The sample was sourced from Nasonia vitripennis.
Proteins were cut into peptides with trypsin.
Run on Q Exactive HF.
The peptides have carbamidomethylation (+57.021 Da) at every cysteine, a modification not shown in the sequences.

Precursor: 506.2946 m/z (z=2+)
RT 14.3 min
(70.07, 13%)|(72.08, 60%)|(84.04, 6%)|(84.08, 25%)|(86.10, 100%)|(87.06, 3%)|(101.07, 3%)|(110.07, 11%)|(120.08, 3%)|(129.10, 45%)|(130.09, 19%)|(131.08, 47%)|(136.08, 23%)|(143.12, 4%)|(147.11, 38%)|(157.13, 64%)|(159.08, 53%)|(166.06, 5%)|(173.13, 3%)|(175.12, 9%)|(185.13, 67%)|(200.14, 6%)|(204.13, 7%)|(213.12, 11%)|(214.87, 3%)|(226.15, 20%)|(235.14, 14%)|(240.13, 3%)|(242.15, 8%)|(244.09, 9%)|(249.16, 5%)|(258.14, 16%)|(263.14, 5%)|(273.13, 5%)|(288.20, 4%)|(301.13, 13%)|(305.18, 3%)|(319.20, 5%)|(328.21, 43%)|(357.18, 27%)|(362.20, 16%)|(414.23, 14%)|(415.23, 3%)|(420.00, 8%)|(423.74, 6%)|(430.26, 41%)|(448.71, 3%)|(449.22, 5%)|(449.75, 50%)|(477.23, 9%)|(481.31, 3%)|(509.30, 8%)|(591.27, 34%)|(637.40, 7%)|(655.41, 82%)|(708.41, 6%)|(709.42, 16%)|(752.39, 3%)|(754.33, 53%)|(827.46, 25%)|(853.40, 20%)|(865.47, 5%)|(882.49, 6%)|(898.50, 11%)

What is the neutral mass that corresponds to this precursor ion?
1010.575 Da. Working: subtract the proton mass 1.00728 from the m/z, then multiply by 2.

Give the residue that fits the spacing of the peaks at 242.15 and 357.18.
A residue mass of 115.03, that of aspartate (D), matches the observed gap of 115.03.

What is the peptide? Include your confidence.
LAGDPKPSVK - 99%

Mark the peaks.
P immonium 70.07, V immonium 72.08, K-17 immonium 84.08, L/I immonium 86.10, y1-18 129.10, y1-17 130.09, y1 147.11, a2 157.13, b2 185.13, int(PK) 226.15, b3 242.15, int(AGD) 244.09, y6^2 328.21, b4 357.18, y8^2 414.23, y4 430.26, y9^2 449.75, y6-18 637.40, y6 655.41, y8 827.46, b9 865.47, y9 898.50
Probably mixed in: SAVYNDGTGK, charge 2, m/z 506.24; its peaks: b2 159.08, y2 204.13, b3 258.14, y3 305.18, y4 362.20, y5 477.23, y6 591.27, y7 754.33, y8 853.40